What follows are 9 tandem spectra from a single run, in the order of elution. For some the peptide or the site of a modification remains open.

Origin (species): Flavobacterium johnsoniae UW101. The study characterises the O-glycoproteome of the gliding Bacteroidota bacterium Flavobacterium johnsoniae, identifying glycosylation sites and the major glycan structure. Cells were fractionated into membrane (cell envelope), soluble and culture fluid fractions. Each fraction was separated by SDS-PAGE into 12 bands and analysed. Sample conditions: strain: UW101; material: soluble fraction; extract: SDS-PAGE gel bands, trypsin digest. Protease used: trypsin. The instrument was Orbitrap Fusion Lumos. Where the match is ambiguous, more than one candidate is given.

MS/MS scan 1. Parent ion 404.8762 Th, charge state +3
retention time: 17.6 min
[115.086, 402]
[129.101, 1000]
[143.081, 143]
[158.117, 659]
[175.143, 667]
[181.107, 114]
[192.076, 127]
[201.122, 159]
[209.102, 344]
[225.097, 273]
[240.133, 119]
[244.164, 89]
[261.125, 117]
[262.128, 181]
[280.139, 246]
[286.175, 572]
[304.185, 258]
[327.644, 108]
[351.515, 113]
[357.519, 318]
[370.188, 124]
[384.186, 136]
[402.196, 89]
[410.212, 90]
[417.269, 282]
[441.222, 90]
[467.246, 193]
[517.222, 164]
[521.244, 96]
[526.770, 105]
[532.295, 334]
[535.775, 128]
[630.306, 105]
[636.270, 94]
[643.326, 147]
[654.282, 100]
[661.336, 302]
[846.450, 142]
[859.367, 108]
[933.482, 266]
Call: no peptide assigned

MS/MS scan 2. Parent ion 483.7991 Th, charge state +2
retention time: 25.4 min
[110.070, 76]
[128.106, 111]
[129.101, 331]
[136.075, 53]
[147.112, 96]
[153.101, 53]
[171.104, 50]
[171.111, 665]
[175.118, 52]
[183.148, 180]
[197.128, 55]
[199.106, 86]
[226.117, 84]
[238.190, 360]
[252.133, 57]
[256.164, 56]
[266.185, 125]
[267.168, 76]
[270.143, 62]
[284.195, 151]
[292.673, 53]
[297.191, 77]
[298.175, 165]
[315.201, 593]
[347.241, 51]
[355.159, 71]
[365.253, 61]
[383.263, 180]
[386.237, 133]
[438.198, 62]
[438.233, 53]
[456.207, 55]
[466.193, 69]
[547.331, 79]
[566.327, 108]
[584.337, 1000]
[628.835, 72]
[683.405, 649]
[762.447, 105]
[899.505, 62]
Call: (+42.01)-IKVPTAPAK
Certainty: favoured
Peak assignments:
128.106 → a1
129.101 → y1-H2O
147.112 → y1
171.111 → internal-PT-CO
197.128 → internal-VP
199.106 → internal-PT
252.133 → internal-PTA-H2O
266.185 → b2-H2O
267.168 → b2-NH3
270.143 → internal-PTA
284.195 → b2
292.673 → y6²⁺
297.191 → y3-H2O
298.175 → y3-NH3
315.201 → y3
365.253 → b3-H2O
383.263 → b3
386.237 → y4
438.233 → internal-PTAPA
566.327 → y6-H2O
584.337 → y6
683.405 → y7

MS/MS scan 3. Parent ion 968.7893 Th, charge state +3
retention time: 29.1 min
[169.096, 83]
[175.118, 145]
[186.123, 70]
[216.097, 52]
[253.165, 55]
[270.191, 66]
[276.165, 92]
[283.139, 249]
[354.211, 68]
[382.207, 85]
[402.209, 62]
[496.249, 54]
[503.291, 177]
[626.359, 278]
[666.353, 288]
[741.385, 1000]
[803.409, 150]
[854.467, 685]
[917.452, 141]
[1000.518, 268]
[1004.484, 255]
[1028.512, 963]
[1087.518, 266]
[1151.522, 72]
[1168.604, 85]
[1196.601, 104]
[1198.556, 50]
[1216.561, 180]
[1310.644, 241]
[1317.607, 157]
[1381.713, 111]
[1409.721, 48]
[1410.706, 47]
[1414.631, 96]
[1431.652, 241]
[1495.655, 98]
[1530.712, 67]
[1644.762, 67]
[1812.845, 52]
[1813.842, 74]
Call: no peptide assigned

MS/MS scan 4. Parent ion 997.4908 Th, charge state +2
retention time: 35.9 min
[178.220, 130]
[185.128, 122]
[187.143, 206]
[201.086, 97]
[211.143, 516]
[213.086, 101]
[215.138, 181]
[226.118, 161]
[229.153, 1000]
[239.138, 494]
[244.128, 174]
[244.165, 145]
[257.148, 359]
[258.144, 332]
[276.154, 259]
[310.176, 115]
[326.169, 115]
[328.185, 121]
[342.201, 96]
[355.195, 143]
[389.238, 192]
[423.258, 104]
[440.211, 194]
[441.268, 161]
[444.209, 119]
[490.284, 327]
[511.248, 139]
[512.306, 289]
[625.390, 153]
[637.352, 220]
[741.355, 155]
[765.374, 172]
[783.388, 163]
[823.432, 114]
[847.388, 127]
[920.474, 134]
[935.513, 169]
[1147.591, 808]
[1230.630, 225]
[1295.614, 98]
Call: (+42.01)-TIAEDKM(+15.99)PDLNAFTIEK
Certainty: probable
Elemental formula: C87H140N20O31S
Theoretical neutral mass: 1992.9714 Da
Error: -2.2 ppm
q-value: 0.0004
Protein's organism: Flavobacterium johnsoniae
Peak assignments:
185.128 → internal-IA
187.143 → internal-TI-CO
201.086 → internal-AE
213.086 → internal-PD
215.138 → internal-TI
229.153 → a2
239.138 → b2-H2O
244.128 → internal-DK
257.148 → b2
258.144 → y2-H2O
276.154 → y2
310.176 → b3-H2O
326.169 → internal-PDL
328.185 → b3
389.238 → y3
440.211 → internal-PDLN
444.209 → internal-AEDK
490.284 → y4
511.248 → internal-PDLNA
637.352 → y5
783.388 → b7-CH4SO
847.388 → b7
935.513 → y8
1147.591 → y10
1230.630 → y11-CH4SO

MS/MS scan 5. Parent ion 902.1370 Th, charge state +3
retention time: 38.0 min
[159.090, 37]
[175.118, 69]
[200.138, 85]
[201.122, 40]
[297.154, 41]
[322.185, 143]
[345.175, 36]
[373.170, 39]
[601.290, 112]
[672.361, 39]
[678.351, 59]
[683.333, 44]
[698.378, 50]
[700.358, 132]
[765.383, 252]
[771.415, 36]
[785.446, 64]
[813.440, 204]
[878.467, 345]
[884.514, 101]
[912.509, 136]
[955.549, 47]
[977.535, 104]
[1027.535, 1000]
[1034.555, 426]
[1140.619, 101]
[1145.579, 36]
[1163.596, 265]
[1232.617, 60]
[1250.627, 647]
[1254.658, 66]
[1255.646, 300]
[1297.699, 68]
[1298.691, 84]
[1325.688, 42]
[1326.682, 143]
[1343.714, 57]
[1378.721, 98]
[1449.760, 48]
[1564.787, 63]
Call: ITDRDVIVDIN(+0.98)AKSEGVISLNEFR
Certainty: secure
Elemental formula: C117H194N32O41
Theoretical neutral mass: 2703.4079 Da
Error: -6.9 ppm
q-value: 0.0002
Protein's organism: Flavobacterium johnsoniae
Peak assignments:
175.118 → y1
200.138 → internal-AK
201.122 → internal-IS
322.185 → y2
345.175 → internal-KSE
373.170 → internal-SEGV
601.290 → b5
672.361 → a6
678.351 → y5
683.333 → b6-NH3
700.358 → b6
765.383 → y6
785.446 → a7
813.440 → b7
878.467 → y7
884.514 → a8
912.509 → b8
977.535 → y8
1027.535 → b9
1034.555 → y9
1140.619 → b10
1145.579 → y10-H2O
1163.596 → y10
1232.617 → y11-H2O
1250.627 → y11
1255.646 → b11
1298.691 → a12
1326.682 → b12
1378.721 → y12
1449.760 → y13
1564.787 → y14

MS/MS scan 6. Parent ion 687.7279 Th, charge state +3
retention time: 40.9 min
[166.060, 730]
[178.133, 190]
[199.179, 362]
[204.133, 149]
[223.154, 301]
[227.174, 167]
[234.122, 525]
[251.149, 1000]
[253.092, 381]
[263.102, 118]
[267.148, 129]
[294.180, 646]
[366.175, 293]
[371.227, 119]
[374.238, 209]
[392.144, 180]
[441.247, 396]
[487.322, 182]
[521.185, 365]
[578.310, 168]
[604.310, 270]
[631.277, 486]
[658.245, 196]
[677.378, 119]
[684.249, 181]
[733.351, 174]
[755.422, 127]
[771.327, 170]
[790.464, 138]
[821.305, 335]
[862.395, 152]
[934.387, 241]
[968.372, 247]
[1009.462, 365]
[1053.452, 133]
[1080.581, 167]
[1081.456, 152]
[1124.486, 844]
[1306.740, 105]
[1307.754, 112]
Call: ILLDDGKLIFE(+14.02)IVSTDKK
Certainty: uncertain
Peak assignments:
199.179 → a2
227.174 → b2
578.310 → y5
677.378 → y6
755.422 → b7
790.464 → y7
1080.581 → y9
1306.740 → y11
1307.754 → y11 isotope

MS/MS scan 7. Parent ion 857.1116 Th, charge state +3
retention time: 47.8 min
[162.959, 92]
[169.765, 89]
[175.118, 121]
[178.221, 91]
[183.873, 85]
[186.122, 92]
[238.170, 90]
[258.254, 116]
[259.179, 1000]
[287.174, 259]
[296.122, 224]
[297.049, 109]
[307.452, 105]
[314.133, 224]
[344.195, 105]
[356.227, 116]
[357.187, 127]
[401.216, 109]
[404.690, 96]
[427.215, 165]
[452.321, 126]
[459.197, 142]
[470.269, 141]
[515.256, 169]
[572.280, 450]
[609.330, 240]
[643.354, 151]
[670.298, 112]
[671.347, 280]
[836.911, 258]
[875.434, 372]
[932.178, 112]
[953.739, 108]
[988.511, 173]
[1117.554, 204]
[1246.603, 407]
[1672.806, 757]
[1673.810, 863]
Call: (+26.02)-IFGGGGGVILPSEIEELHEYGITR
Certainty: probable
Theoretical neutral mass: 2568.3224 Da
Error: -3.7 ppm
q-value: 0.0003
Protein's organism: Flavobacterium johnsoniae
Peak assignments:
175.118 → y1
186.122 → y3-H2O²⁺
259.179 → a2
287.174 → b2
296.122 → internal-PSE-H2O
314.133 → internal-PSE
344.195 → b3
401.216 → b4
427.215 → internal-LPSE
515.256 → b6
572.280 → b7
609.330 → y5
643.354 → a8
671.347 → b8
836.911 → y14²⁺
875.434 → y7
988.511 → y8
1117.554 → y9
1246.603 → y10
1672.806 → y14
1673.810 → y14 isotope

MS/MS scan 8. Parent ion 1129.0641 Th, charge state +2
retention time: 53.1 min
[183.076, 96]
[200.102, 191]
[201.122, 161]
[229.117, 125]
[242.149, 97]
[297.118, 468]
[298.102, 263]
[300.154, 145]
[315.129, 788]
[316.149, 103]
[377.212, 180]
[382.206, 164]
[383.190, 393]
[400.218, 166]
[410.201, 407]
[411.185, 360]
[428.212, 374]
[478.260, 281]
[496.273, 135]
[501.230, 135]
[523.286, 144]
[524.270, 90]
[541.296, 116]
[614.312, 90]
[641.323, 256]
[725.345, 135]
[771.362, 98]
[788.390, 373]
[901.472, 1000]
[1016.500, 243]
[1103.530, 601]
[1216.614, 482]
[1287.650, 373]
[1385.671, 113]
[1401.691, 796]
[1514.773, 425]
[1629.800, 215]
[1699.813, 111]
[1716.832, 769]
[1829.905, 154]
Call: QADLISDINALSDIFYTSSR(+28.03)
Certainty: probable
Elemental formula: C99H157N25O35
Theoretical neutral mass: 2256.1274 Da
Error: -6.1 ppm
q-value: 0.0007
Protein's organism: Flavobacterium johnsoniae
Peak assignments:
183.076 → b2-NH3
200.102 → b2
201.122 → internal-IS
229.117 → internal-DL
297.118 → b3-H2O
298.102 → b3-NH3
300.154 → internal-ADL
315.129 → b3
316.149 → internal-ISD
377.212 → y3
400.218 → a4
410.201 → b4-H2O
411.185 → b4-NH3
428.212 → b4
478.260 → y4
523.286 → b5-H2O
524.270 → b5-NH3
541.296 → b5
641.323 → y5
725.345 → b7-H2O
771.362 → y6-NH3
788.390 → y6
901.472 → y7
1016.500 → y8
1103.530 → y9
1216.614 → y10
1287.650 → y11
1401.691 → y12
1514.773 → y13
1629.800 → y14
1699.813 → y15-NH3
1716.832 → y15
1829.905 → y16

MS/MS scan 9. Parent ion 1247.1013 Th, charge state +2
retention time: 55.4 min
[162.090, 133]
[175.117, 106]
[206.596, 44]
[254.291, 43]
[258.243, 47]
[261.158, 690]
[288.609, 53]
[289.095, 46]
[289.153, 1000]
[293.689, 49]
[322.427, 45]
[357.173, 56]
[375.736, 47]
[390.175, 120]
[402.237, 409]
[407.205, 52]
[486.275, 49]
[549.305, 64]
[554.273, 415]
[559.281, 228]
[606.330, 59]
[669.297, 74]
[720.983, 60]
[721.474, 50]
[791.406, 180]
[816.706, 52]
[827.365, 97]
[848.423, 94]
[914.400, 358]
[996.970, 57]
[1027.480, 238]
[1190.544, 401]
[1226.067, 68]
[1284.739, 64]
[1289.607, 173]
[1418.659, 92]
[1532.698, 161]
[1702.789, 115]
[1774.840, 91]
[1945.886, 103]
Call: (+26.02)-VYIFGNAGLNEVYISSADFMTR
Certainty: probable
Theoretical neutral mass: 2492.2046 Da
Error: -6.6 ppm
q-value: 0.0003
Protein's organism: Flavobacterium johnsoniae
Peak assignments:
175.117 → y1
261.158 → a2
289.153 → b2
357.173 → internal-LNE
390.175 → y3-NH3
402.237 → b3
407.205 → y3
549.305 → b4
554.273 → y4
606.330 → b5
669.297 → y5
791.406 → b7
827.365 → y7
848.423 → b8
914.400 → y8
1027.480 → y9
1190.544 → y10
1289.607 → y11
1418.659 → y12
1532.698 → y13
1702.789 → y15